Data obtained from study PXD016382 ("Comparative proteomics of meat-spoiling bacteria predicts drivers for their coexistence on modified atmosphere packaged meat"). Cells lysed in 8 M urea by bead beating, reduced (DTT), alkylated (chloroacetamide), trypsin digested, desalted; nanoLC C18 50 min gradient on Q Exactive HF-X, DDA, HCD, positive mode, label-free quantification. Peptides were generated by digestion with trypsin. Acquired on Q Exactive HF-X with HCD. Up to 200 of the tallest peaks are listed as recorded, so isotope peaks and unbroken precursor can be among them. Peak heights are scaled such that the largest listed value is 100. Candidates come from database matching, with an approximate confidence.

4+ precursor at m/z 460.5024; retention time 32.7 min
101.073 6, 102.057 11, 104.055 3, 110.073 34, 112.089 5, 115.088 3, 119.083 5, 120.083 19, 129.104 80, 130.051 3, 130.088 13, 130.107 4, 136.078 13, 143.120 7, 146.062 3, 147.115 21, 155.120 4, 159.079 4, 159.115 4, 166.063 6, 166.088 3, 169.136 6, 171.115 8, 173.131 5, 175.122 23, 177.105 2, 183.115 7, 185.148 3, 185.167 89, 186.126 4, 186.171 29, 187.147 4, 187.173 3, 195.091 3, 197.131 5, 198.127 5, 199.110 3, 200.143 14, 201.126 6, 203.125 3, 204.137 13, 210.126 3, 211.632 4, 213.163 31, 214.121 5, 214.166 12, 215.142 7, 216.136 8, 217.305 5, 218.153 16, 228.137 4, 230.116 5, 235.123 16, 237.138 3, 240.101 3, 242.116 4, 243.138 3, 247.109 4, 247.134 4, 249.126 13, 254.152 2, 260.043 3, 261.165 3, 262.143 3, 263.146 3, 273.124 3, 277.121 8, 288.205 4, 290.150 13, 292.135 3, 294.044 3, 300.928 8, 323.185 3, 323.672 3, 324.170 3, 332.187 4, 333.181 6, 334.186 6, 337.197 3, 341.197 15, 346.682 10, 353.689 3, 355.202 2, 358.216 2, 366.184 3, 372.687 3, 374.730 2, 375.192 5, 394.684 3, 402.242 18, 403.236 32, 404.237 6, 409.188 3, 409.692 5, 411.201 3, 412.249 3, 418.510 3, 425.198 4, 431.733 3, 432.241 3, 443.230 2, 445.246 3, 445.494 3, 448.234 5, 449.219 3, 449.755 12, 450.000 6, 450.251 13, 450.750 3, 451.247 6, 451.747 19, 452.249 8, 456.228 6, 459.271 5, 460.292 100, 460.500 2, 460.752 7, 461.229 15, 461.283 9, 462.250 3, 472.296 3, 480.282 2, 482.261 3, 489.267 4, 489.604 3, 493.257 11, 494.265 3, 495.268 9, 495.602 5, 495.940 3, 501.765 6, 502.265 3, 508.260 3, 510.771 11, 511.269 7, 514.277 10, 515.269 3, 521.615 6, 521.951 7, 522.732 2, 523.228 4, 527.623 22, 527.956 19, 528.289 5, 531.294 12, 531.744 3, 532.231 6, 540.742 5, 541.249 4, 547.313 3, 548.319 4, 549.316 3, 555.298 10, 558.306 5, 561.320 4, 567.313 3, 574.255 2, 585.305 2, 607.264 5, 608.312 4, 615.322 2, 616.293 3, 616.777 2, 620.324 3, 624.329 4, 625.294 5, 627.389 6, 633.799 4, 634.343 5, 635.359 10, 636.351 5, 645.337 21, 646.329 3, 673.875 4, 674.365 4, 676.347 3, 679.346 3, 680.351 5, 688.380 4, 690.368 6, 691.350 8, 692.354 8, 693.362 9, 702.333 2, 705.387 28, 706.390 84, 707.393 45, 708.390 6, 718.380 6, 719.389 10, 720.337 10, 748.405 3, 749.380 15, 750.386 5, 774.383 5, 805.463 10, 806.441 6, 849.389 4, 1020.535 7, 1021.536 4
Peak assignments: [(110.073, "imm H"), (129.104, "y1-H2O"), (130.088, "y1-NH3"), (130.107, "y1-H2O isotope"), (147.115, "y1"), (186.126, "y2-H2O"), (204.137, "y2"), (242.116, "b2-NH3"), (247.134, "b4(2+)"), (323.185, "y3-H2O"), (341.197, "y3"), (346.682, "y6(2+)"), (353.689, "b6(2+)"), (366.184, "y7-H2O(2+)"), (375.192, "y7(2+)"), (409.188, "GHVD internal"), (431.733, "y8(2+)"), (448.234, "PHVN internal"), (456.228, "y4"), (460.500, "prec(4+)"), (482.261, "y9(2+)"), (489.267, "b9(2+)"), (493.257, "b4"), (494.265, "b4 isotope"), (495.268, "y14(3+)"), (495.602, "y14(3+) isotope"), (495.940, "y14(3+) 2nd isotope"), (501.765, "y10-H2O(2+)"), (502.265, "y10-H2O(2+) isotope"), (510.771, "y10(2+)"), (511.269, "y10(2+) isotope"), (527.623, "y15(3+)"), (527.956, "y15(3+) isotope"), (528.289, "y15(3+) 2nd isotope"), (555.298, "y5"), (558.306, "y11-H2O(2+)"), (561.320, "PHVNI internal"), (567.313, "y11(2+)"), (615.322, "y12-H2O(2+)"), (624.329, "y12(2+)"), (634.343, "b12-NH3(2+)"), (673.875, "y13(2+)"), (749.380, "y7"), (750.386, "y7 isotope"), (1020.535, "y10"), (1021.536, "y10 isotope")]
Best hit: [+43.0058]-SKPHVNIGTIGHVDHGK
Est. probability: 65%